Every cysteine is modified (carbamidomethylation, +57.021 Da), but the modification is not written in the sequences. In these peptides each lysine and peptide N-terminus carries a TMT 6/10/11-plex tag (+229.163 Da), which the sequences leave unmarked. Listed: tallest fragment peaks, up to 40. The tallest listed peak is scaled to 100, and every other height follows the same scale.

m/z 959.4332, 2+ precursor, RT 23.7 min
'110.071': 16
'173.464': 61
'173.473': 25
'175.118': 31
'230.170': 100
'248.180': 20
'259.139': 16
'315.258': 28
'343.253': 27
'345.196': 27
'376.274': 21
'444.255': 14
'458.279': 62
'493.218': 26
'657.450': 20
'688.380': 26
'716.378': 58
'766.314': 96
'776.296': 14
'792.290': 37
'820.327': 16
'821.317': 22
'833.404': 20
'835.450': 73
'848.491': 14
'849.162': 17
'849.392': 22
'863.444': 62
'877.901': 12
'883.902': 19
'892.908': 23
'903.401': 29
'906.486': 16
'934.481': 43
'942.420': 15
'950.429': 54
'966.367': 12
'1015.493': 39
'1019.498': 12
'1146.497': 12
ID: LDSGNFAW[Dioxidation]GSEGCTR
Confidence: high
Modified residues: dioxidation on W8
Explained intensity: 58%
Bond coverage: 8 of 14
Protein's organism: Chaetomium thermophilum
Precursor neutral mass: 1916.852 Da
Order not fixed by the main ion series: S3-N5, G9-E11, G12-T14
Ions assigned: 230.170: whole tag, 766.314: y7, 835.450: a6, 458.279: b2, 863.444: b6, 716.378: b5, 950.429: prec-H2O++, 934.481: b7, 175.118: y1, 315.258: a1, 343.253: b1, 493.218: y4, 688.380: a5, 259.139: y2-NH3, 906.486: a7, 966.367: y8-H2O

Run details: In terms of species, the sample is from Thermochaetoides thermophila. The sample: strain: CGMCC 3.17990; material: mycelium; medium: CCM medium; time: 3 days growth; temperature: 30, 50 and 55 °C mixed in one TMT set; fraction: 2. The protein sample was treated with trypsin for digestion. Acquisition: HCD on Q Exactive Plus.